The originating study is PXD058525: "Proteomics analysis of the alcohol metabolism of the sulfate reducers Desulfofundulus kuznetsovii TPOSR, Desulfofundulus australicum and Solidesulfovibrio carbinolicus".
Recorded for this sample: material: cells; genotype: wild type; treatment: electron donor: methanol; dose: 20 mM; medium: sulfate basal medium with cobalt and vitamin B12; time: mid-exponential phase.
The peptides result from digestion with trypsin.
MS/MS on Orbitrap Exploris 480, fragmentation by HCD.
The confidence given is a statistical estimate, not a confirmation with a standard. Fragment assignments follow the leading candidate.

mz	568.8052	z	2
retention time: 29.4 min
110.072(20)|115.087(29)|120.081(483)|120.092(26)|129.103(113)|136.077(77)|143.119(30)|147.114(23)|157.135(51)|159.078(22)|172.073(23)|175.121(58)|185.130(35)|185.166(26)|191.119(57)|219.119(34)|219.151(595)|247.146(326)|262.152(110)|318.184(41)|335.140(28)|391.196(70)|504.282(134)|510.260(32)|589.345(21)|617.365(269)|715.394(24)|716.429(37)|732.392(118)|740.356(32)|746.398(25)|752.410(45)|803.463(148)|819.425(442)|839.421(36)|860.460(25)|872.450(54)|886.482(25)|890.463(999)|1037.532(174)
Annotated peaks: 175.121 (y1 +R); 262.152 (y2 +S); 391.196 (y3 +E); 504.282 (y4 +L); 617.365 (y5 +L); 732.392 (y6 +D); 819.425 (y7 +S); 890.463 (y8 +A); 1037.532 (y9 +F); 247.146 (b2 +VF); 318.184 (b3 +A); 872.450 (y8-H2O); 510.260 (y9-H2O++); 219.151 (a2); 159.078 (int AS); 120.081 (immonium F)
Peptide call: VFASDLLESR (very high)
Calculated mass: 1135.5873 Da
Precursor mass error: +7.5 ppm
Matched intensity: 80%
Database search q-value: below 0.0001
Protein: Sensory/regulatory protein RpfC (C3Y92_04530, A0A4P6HJ01)
Residues: 968-977
Neutral mass: 1135.596 Da